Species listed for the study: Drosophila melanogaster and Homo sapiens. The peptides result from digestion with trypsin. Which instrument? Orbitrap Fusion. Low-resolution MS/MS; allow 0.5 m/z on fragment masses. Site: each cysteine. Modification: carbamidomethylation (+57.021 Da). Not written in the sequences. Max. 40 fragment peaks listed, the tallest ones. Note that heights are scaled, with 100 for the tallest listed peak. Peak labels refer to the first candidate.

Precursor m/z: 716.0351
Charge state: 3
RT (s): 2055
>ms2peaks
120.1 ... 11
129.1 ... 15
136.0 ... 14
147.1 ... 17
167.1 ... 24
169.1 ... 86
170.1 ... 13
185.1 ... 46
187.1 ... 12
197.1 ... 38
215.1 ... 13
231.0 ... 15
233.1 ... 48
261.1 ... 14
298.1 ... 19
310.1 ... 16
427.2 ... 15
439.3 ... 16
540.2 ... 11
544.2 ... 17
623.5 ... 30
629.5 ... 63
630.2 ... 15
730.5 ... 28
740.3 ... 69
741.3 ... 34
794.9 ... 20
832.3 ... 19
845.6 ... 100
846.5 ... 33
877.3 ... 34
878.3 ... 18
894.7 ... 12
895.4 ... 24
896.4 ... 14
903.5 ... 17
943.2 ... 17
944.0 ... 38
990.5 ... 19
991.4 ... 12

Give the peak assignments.
y1 +K = 147.1, y2 +Y = 310.1, y4 +SF = 544.2, y6 +PV = 740.3, y7 +H = 877.3, y8 +L = 990.5, y12++ = 730.5, y13++ +E = 794.9, y15++ +VT = 895.4, y16++ +P = 944.0, y16+++ = 629.5, b2 +EM = 261.1, y1-H2O = 129.1, b5-H2O = 540.2, a2 = 233.1, y14++ or b15++ = 845.6, immonium F = 120.1, immonium Y = 136.0, y6 M+1 = 741.3, y7 M+1 = 878.3, y8 M+1 = 991.4

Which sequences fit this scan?
EMPVTELENLLHPVSFYK
Estimated confidence: 99%

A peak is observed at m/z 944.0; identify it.
At m/z 944.0 the ion is y16++, which denotes the last 16 residues (PVTELENLLHPVSFYK), charge 2+.

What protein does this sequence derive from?
DNA-(apurinic or apyrimidinic site) lyase (CG9272, Q6NNV1, Drosophila melanogaster), residues 238 to 255; number of other genes with the same peptide: 1.